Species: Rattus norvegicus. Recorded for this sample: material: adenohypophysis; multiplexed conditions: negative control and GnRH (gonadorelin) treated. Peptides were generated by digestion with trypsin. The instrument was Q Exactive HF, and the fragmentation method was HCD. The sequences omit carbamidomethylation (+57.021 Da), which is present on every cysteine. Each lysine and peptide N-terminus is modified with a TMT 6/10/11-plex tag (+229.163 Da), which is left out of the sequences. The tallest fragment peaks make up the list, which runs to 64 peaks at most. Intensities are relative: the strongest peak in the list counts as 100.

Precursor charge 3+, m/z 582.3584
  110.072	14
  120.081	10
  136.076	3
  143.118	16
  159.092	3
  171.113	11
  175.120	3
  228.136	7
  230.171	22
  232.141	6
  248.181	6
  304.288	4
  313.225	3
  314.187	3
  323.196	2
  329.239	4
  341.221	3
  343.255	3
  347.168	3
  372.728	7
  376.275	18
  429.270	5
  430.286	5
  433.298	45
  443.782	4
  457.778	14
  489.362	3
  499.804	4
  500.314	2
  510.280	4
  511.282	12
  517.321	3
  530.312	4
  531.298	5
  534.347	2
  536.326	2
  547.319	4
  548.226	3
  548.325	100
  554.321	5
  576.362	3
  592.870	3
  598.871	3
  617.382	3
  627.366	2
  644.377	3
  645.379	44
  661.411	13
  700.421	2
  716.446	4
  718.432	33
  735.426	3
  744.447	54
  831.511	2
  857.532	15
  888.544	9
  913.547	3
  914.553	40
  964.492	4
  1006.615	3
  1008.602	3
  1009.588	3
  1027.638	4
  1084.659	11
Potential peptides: {"VTSQVLGLGIN[Deamidated]GK": "very high, 99%"}
Chemical formula: C72[13C]8H139N17[15N]2O23 | Precursor error: +1.9 ppm | Stretches of unproven order: none
Ions assigned:
548.325,y3
744.447,b5
433.298,y2
645.379,b4
914.553,b7
718.432,y5
230.171,intact tag
376.275,y1
143.118,int LG-CO
857.532,b6
661.411,y4
1084.659,b9
171.113,int LG
888.544,y7
228.136,int QV
531.298,y3-NH3
430.286,b2
329.239,b1
530.312,y3-H2O
1027.638,b8
341.221,int QVL
517.321,b3
617.382,a4
831.511,y6
627.366,b4-H2O